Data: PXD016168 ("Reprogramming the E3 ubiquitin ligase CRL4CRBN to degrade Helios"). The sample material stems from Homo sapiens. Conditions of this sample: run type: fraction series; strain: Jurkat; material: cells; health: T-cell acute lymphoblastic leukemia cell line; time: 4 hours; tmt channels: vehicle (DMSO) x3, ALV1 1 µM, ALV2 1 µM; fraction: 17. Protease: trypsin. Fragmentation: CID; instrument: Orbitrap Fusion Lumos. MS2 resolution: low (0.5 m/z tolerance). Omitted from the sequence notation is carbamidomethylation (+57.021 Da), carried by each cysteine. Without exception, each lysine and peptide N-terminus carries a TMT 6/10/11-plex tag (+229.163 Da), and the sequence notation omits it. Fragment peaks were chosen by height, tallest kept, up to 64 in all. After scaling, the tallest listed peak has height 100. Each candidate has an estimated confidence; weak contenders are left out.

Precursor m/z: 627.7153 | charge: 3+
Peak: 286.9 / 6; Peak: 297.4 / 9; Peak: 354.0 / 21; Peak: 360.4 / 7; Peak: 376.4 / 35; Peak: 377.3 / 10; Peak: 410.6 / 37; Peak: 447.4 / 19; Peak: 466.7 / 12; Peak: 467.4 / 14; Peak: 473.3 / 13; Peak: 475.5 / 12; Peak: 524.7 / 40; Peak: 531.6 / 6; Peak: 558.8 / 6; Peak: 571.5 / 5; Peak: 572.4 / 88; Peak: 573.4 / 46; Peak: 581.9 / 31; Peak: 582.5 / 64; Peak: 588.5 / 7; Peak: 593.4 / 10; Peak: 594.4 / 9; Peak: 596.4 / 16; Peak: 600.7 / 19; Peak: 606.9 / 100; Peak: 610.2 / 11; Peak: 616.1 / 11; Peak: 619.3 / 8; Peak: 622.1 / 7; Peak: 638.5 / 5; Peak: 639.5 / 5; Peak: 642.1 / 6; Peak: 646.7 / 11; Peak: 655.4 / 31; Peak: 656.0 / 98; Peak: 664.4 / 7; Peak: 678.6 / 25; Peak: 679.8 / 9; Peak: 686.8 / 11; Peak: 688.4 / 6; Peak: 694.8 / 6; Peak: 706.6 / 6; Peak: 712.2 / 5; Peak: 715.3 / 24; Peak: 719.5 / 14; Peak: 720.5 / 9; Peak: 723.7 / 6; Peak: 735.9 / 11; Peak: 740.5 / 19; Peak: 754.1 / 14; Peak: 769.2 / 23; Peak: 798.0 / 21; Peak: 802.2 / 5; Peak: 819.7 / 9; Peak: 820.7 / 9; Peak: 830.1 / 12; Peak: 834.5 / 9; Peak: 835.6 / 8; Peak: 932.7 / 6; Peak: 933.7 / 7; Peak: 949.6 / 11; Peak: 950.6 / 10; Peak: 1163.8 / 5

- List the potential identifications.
  LLHLLLDDM[Oxidation]PVK
Confidence: very high

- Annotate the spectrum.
  572.4 (y3), 524.7 (b7++), 410.6 (b5++), 376.4 (y1), 581.9 (b8++), 655.4 (b9++), 678.6 (a4), 354.0 (b4++), 719.5 (y4), 475.5 (y2 or y6++), 646.7 (b9-H2O++), 949.6 (y6), 377.3 (y1 isotope), 593.4 (b3), 297.4 (b3++), 834.5 (y5), 819.7 (b5), 360.4 (y4++), 622.1 (prec-H2O+++), 588.5 (y8++), 932.7 (b6), 286.9 (y3++), 706.6 (b4), 688.4 (b4-H2O)

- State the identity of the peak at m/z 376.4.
  The ion observed at m/z 376.4 is y1. It represents the last residue (K), charge 1+.

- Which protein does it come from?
  Nuclear pore complex protein Nup205 (NUP205, Q92621), residues 1139 to 1150.